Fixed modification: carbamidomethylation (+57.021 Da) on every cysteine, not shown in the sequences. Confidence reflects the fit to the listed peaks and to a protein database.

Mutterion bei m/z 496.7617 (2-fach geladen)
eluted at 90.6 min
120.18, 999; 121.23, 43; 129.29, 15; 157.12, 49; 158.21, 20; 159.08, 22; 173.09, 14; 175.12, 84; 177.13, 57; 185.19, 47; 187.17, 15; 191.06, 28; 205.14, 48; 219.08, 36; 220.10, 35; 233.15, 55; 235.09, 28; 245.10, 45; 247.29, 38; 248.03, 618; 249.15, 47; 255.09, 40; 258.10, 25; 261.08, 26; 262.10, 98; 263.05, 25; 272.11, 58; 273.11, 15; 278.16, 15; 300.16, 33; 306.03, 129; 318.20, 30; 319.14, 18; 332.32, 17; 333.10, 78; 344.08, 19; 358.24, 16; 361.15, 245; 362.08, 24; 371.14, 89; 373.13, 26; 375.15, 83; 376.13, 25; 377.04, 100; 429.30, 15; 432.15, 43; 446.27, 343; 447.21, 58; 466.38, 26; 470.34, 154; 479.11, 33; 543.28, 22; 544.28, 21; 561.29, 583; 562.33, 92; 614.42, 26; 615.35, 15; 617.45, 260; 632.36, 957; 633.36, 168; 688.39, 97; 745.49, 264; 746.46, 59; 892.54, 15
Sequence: (carb)-GFLADALSR
Match probability: 85%
Competing matches: another sequence or form (prob. 15%)
Modified residues: carbamylation on the N-terminus
Molecular formula: C43H69N13O14
Calculated mass: 991.5087 Da
Matched intensity: 73%
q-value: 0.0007
Fragment ions:
- 120.18: imm(F)
- 157.12: y1-H2O
- 175.12: y1
- 245.10: y2-NH3
- 248.03: b2
- 262.10: y2
- 333.10: a3
- 361.15: b3
- 362.08: b3 iso1
- 375.15: y3
- 376.13: y3 iso1
- 432.15: b4
- 446.27: y4
- 447.21: y4 iso1
- 543.28: y5-H2O
- 561.29: y5
- 562.33: y5 iso1
- 614.42: y6-H2O
- 632.36: y6
- 633.36: y6 iso1
- 745.49: y7
- 746.46: y7 iso1

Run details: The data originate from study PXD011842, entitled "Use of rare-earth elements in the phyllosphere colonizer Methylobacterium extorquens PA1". Origin (species): Methylorubrum extorquens PA1. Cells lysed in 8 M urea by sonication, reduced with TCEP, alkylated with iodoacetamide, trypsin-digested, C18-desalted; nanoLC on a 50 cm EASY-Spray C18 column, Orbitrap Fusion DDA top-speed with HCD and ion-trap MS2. enzyme=trypsin. MS instrument: Orbitrap Fusion | fragmentation: HCD. Expect fragment mass errors of up to 0.5 m/z.